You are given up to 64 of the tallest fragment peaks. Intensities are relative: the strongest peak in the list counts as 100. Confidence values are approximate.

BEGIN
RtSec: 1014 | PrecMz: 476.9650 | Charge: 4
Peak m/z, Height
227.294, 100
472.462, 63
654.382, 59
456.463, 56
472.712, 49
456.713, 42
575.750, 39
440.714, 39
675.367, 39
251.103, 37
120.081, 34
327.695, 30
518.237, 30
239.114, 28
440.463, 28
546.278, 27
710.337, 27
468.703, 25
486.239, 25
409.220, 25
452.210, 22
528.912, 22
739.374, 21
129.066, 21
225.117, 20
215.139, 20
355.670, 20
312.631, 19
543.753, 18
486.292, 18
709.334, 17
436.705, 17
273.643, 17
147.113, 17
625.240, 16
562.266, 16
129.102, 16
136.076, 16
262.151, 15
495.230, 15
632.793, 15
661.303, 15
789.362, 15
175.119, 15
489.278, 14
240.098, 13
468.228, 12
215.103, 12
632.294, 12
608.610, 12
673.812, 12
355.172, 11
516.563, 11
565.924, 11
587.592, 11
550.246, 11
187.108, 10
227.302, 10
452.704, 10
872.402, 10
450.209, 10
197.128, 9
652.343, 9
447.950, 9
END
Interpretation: QQTHM(ox)LDVM(ox)QDHFSR (prob. 99%)
Modifications: oxidation on M5 and oxidation on M9 | Elemental formula: C78H121N25O27S2 | Precursor mass error: +0.2 ppm | Matched intensity: 40% | Bond coverage: 13 of 14 | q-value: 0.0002 | From protein: Clusterin (CLU, P10909) | Organism: Homo sapiens | Measured neutral mass: 1903.831 Da
Labelled peaks:
175.119 y1
262.151 y2
409.220 y3
546.278 y4
273.643 y4^2+
661.303 y5
789.362 y6
468.703 y7^2+
518.237 y8^2+
575.750 y9^2+
632.294 y10^2+
516.563 y12^3+
550.246 y13^3+
495.230 b4
872.402 y7-64
436.705 y7-64^2+
486.239 y8-64^2+
543.753 y9-64^2+
239.114 b2-18
240.098 b2-17
625.240 b5-17
312.631 b5-18^2+
472.462 parent-18^4+
472.712 parent-17^4+
120.081 imm F
632.793 y10^2+ isotope

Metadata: Sample organism: Homo sapiens. Digestion: trypsin. The peptide ions were fragmented by HCD; the mass spectrometer was Orbitrap Exploris 480.